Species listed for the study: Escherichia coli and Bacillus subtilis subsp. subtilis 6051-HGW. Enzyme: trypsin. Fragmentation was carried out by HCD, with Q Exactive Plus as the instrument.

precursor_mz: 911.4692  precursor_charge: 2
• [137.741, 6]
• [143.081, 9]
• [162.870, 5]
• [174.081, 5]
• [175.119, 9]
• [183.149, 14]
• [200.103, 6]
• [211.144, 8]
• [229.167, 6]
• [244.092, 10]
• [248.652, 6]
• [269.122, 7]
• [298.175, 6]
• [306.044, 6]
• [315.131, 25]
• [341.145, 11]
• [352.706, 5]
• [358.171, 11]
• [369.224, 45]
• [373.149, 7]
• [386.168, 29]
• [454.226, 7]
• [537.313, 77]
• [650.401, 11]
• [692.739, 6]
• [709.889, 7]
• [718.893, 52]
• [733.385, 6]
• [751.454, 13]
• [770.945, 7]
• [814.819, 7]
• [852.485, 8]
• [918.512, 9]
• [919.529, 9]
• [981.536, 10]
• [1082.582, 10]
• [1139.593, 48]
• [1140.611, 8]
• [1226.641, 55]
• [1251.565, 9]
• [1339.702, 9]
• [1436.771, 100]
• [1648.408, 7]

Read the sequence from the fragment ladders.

The precursor is at m/z 911.4692, its charge is 2+, and its neutral mass is 1820.924 Da.

y ladder (C-terminus first), start = water + proton (19.018):
y1 175.119: +156.101 = R
y3 369.224: +194.105 = maybe P + P
y5 537.313: +168.089 = possibly A + P (order not shown)
y6 650.401: +113.088 = L/I
y7 751.454: +101.053 = T
y8 852.485: +101.031 = T
y9 981.536: +129.051 = E
y10 1082.582: +101.046 = T
y11 1139.593: +57.011 = G
y12 1226.641: +87.048 = S
y14 1436.771: +210.130 = possibly L/I + P (order not shown)
Step from the last y ion to MH+: 385.16 = an unresolved gap

For the b series, read from the N-terminus and start from a proton (1.007):
b2 143.081: +142.074 = maybe A + A
b3 200.103: +57.022 = G
b4 315.131: +115.028 = D
b5 386.168: +71.037 = A

These singly charged ions give only part of the sequence: {142.074}GDA{210.130}SGTETTL{168.089}{194.105}R. Any L could be I.

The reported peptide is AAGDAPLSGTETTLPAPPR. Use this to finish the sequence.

142.074: AA, 142.074 by calculation
210.130: PL, 210.137 by calculation
168.089: PA, 168.090 by calculation
194.105: PP, 194.106 by calculation
The whole peptide comes to 1820.927 Da, against 1820.924 measured.

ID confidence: confident
Fragment ions:
175.12: y1
369.22: y3
537.31: y5
650.40: y6
751.45: y7
852.49: y8
981.54: y9
1082.58: y10
1139.59: y11
1226.64: y12
1339.70: y13
1436.77: y14
718.89: y14++
143.08: b2
200.10: b3
315.13: b4
386.17: b5
709.89: y14-H2O++
358.17: a5
183.15: int. PL-CO
211.14: int. PL
244.09: int. AGD
298.18: int. PLS
341.15: int. GDAP